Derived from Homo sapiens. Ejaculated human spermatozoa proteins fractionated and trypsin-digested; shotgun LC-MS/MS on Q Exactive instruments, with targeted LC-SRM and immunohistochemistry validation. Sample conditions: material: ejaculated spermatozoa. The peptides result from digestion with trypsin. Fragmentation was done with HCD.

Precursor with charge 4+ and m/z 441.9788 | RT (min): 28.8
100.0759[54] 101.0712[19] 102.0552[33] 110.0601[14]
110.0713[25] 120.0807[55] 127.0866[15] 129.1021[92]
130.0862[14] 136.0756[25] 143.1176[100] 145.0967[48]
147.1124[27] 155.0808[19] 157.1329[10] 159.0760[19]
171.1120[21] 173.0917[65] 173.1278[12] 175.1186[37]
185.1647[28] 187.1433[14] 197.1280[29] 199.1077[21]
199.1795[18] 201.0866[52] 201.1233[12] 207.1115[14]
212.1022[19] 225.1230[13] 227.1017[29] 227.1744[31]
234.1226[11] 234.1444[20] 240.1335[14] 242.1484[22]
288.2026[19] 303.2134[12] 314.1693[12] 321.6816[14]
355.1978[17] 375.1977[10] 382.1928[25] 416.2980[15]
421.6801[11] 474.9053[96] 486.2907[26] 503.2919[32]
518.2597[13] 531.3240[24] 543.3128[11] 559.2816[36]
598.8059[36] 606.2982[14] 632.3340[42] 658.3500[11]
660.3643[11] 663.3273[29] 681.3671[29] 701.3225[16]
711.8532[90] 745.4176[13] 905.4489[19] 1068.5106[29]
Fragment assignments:
m/z 102.0552: E immonium
m/z 129.1021: y1-H2O
m/z 130.0862: y1-NH3
m/z 136.0756: Y immonium
m/z 145.0967: a2
m/z 147.1124: y1
m/z 155.0808: b2-H2O
m/z 173.0917: b2
m/z 212.1022: b3-H2O
m/z 303.2134: y2
m/z 314.1693: int(IEA)
m/z 355.1978: int(PEK)
m/z 474.9053: y11+++
m/z 503.2919: y4
m/z 518.2597: int(PEKY)
m/z 598.8059: y9++
m/z 632.3340: y5
m/z 663.3273: y10++
m/z 711.8532: y11++
m/z 745.4176: y6
m/z 905.4489: y7
m/z 1068.5106: y8
Proposed peptides:
* ATGLPEKYC(cam)IEAERK | 99%
Formula: C76H125N21O25S; Theoretical neutral mass: 1763.8876 Da; Precursor error: -0.9 ppm; Backbone bonds with an ion: 11 of 14; From protein: Cilia- and flagella-associated protein 45 (CFAP45, Q9UL16); Order not fixed by the main ion series: A1-T2, G3-L4, A12-E13